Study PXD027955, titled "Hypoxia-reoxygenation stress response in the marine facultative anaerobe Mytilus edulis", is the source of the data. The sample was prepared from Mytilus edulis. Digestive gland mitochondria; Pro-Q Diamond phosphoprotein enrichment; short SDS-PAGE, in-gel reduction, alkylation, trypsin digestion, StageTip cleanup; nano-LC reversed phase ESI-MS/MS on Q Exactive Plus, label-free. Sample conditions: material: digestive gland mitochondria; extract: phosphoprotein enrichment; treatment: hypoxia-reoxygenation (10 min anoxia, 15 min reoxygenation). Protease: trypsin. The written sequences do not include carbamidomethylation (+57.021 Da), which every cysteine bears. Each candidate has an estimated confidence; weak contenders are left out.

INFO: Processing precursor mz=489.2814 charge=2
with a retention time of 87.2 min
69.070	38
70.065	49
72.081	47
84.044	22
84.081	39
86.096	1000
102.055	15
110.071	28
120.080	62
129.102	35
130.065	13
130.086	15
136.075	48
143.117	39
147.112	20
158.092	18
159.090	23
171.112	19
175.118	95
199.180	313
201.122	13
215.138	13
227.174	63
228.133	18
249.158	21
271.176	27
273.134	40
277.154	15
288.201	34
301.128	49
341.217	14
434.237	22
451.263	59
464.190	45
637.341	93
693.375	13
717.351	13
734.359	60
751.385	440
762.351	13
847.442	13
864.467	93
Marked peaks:
- L/I immonium, 86.096
- Y immonium, 136.075
- y(1)-17, 158.092
- W immonium, 159.090
- y(1), 175.118
- a(2), 199.180
- b(2), 227.174
- int. IN, 228.133
- int. YL-28, 249.158
- y(2)-17, 271.176
- int. NW-28, 273.134
- int. YL, 277.154
- y(2), 288.201
- int. NW, 301.128
- b(3), 341.217
- y(3)-17, 434.237
- y(3), 451.263
- int. NWY, 464.190
- y(4), 637.341
- y(5)-17, 734.359
- y(5), 751.385
- y(6)-17, 847.442
- y(6), 864.467
Peptide: IINWYLR - 99%
Modified residues: none | Formula: C48H72N12O10 | Calculated monoisotopic mass: 976.5494 Da | Error: -1.2 ppm | Backbone bonds with an ion: 6 of 6 | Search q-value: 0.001 | Observed mass: 976.548 Da | Order not fixed by the main ion series: none